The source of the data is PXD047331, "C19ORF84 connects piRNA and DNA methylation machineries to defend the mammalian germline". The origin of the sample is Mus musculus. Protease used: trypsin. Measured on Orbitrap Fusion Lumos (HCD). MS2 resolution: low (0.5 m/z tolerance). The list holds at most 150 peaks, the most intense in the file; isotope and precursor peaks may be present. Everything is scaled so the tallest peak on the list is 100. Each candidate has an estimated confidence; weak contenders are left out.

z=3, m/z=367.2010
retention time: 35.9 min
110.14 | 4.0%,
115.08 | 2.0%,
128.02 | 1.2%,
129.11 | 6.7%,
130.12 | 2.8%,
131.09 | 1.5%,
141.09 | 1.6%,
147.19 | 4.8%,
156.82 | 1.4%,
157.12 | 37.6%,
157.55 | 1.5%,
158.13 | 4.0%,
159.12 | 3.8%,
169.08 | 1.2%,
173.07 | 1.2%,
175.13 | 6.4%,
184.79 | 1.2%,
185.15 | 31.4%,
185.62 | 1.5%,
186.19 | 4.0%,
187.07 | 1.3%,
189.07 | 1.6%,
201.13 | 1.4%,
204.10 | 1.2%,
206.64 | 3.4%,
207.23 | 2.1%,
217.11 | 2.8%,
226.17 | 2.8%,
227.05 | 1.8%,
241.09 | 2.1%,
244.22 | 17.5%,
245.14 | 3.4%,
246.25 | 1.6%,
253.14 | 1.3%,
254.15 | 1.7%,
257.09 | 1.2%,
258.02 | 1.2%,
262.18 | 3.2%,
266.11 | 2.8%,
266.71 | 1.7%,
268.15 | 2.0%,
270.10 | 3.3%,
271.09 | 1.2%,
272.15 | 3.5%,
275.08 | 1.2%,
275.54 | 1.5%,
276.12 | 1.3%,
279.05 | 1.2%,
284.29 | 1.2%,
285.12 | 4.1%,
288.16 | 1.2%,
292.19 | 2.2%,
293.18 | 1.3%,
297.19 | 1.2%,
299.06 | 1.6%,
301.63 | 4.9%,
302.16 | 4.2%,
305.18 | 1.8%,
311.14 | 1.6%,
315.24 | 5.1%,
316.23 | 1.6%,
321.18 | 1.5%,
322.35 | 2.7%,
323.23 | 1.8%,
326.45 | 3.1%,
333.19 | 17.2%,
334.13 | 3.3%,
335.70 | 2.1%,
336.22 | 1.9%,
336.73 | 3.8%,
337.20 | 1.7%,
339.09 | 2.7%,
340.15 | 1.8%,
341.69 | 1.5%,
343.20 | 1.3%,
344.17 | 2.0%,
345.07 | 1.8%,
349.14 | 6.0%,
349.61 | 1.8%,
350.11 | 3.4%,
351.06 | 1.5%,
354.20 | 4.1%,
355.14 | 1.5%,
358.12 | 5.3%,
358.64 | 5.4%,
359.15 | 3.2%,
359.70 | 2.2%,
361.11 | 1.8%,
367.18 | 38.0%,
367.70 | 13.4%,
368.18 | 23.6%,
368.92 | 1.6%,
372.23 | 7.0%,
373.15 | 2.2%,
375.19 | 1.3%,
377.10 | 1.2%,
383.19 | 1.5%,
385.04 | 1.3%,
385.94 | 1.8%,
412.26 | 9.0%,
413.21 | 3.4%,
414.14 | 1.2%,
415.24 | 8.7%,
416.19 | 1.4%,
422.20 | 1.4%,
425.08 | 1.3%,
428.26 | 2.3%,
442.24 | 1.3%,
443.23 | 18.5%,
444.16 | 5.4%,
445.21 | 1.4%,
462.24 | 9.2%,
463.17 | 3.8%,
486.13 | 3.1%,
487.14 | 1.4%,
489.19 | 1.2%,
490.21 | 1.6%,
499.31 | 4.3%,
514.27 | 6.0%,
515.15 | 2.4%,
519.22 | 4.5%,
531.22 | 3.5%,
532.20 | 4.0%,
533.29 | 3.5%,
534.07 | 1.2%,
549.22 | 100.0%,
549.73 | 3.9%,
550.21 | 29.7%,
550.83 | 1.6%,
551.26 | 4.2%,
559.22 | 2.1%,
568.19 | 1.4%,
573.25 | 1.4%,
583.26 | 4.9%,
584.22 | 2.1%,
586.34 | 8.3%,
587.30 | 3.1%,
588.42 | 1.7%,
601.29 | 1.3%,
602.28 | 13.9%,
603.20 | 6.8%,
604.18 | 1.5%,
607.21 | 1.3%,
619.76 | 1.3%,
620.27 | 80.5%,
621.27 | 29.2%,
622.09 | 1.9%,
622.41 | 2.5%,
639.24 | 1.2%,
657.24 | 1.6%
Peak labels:
y1 147.19
y2 244.22
y3 315.24
y4 412.26
y5 499.31
y6 586.34
b4 372.23
b5 443.23
b6 514.27
b4-H2O 354.20
a5 415.24
b4 13C 373.15
y4 13C 413.21
b5 13C 444.16
b6 13C 515.15
y6 13C 587.30
Shortlist: {"RGASAASSPAPK": 0.99}
PTMs: none
Explained intensity: 13%
Cleavages seen: 8 of 11
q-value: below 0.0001
Protein match: H1.10 linker histone (H1f10, A0A991ENW0)
Residues: 178-189
Species: Mus musculus
Order taken from the database: R1-S4